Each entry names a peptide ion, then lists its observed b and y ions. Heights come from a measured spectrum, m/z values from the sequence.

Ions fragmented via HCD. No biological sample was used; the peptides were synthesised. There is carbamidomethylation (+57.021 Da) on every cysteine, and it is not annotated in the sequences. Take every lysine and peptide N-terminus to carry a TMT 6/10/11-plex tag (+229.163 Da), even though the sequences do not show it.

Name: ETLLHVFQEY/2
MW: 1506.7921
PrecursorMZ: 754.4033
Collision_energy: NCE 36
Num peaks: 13
182.081 5 y1
359.213 3 b1
412.247 63 b5(2+)
460.260 8 b2
461.782 18 b6(2+)
535.316 6 b7(2+)
573.345 31 b3
599.345 4 b8(2+)
663.866 1 b9(2+)
686.429 100 b4
823.488 24 b5
922.556 5 b6
1069.624 1 b7

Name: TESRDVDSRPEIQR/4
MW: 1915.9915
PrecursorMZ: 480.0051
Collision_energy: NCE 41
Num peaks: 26
175.119 32 y1
303.178 7 y2
321.682 12 y5(2+)
331.218 13 b1
352.200 6 b4(2+)
399.733 2 y6(2+)
409.714 27 b5(2+)
416.262 19 y3
425.888 3 b9(3+)
443.249 100 y7(2+)
458.239 4 b10(3+)
459.248 6 b6(2+)
460.260 25 b2
486.587 6 y12(3+)
500.762 9 y8(2+)
501.253 18 b11(3+)
516.762 50 b7(2+)
538.948 1 b12(3+)
545.304 14 y4
547.292 7 b3
550.296 6 y9(2+)
560.278 7 b8(2+)
581.634 2 b13(3+)
607.810 8 y10(2+)
642.357 54 y5
729.376 6 y12(2+)

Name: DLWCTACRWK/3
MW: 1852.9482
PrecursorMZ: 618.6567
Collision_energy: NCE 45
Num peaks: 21
345.197 100 b1
359.732 2 y3(2+)
376.276 64 y1
439.747 2 y4(2+)
458.281 73 b2
525.789 2 y6(2+)
562.355 44 y2
605.805 3 y7(2+)
644.361 36 b3
646.807 3 b8(2+)
698.844 5 y8(2+)
755.386 6 y9(2+)
804.391 21 b4
905.439 11 b5
949.524 4 y5
976.476 6 b6
1050.572 5 y6
1136.507 3 b7
1210.602 8 y7
1396.682 2 y8
1478.687 1 b9

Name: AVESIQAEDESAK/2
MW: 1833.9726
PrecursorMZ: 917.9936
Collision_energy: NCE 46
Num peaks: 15
301.207 100 b1
376.276 25 y1
400.276 44 b2
447.313 12 y2
529.318 69 b3
534.345 13 y3
616.350 56 b4
663.387 9 y4
729.434 11 b5
778.414 3 y5
857.493 9 b6
907.457 2 y6
928.530 2 b7
978.494 2 y7
1172.600 2 b9

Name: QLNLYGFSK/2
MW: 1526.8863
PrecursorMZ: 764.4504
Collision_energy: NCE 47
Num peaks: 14
358.229 100 b1
376.276 22 y1
463.308 19 y2
471.313 32 b2
585.356 61 b3
610.376 7 y3
667.398 15 y4
698.440 13 b4
830.461 7 y5
861.503 4 b5
918.525 4 b6
943.545 2 y6
1057.588 1 y7
1170.672 1 y8

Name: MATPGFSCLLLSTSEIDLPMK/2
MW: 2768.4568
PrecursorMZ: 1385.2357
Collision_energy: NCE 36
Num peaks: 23
361.211 19 b1
376.276 32 y1
432.248 30 b2
507.316 4 y2
533.295 45 b3
604.369 100 y3
687.370 9 b5
717.453 56 y4
832.480 14 y5
834.438 13 b6
921.470 7 b7
945.564 9 y6
1074.607 5 y7
1081.501 14 b8
1161.639 5 y8
1194.585 14 b9
1262.686 7 y9
1307.669 20 b10
1349.718 13 y10
1420.753 11 b11
1462.802 8 y11
1507.785 5 b12
1575.886 4 y12

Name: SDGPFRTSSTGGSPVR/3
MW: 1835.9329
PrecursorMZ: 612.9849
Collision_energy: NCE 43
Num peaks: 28
175.119 100 y1
274.187 2 y2
317.202 13 b1
371.240 14 y3
432.229 96 b2
445.240 8 b6(2+)
489.251 78 b3
495.764 2 b7(2+)
515.294 7 y5
539.280 2 b8(2+)
552.791 3 y11(2+)
572.315 27 y6
582.796 5 b9(2+)
586.303 4 b4
633.320 5 b10(2+)
661.831 9 b11(2+)
673.363 19 y7
674.852 4 y13(2+)
690.341 30 b12(2+)
703.363 98 y14(2+)
733.372 15 b5
733.857 32 b13(2+)
760.395 19 y8
760.876 2 y15(2+)
782.384 3 b14(2+)
831.918 8 b15(2+)
847.427 27 y9
948.474 29 y10